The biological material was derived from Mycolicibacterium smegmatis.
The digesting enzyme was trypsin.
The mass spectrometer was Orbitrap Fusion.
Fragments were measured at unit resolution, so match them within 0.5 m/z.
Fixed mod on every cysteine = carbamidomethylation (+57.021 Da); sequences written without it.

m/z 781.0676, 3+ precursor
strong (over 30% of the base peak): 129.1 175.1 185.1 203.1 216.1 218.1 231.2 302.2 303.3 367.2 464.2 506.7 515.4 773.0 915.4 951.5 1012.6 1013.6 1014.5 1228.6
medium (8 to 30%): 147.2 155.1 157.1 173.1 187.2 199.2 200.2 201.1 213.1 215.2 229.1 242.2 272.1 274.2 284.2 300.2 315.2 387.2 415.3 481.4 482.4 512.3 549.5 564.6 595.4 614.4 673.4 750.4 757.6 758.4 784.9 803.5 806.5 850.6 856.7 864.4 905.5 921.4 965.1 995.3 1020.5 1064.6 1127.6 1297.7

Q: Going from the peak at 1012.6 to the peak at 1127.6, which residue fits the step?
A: The residue mass of aspartate (D) is 115.0, which matches the gap of 115.0.

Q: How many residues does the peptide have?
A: A total of 22 residues.

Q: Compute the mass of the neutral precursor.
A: The m/z less the proton mass (1.00728), all multiplied by 3, is 2340.181 Da.

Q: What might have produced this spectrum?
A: {"TEALVTNVSEGIDPLEGTPDKR": "99%"}

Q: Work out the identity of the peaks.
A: y1-H2O = 157.1, y1 = 175.1, a2 = 203.1, b2-H2O = 213.1, b2 = 231.2, a3 = 274.2, b3-H2O = 284.2, b3 = 302.2, y2 = 303.3, a4 = 387.2, b4 = 415.3, y9++ = 506.7, y4 = 515.4, y6 = 673.4, y14++ = 757.6, y16++ = 864.4, y8 or b9 = 915.4, y9 = 1012.6, y9 isotope = 1013.6, y19++ or b20++ = 1020.5, y10 = 1127.6, y12 = 1297.7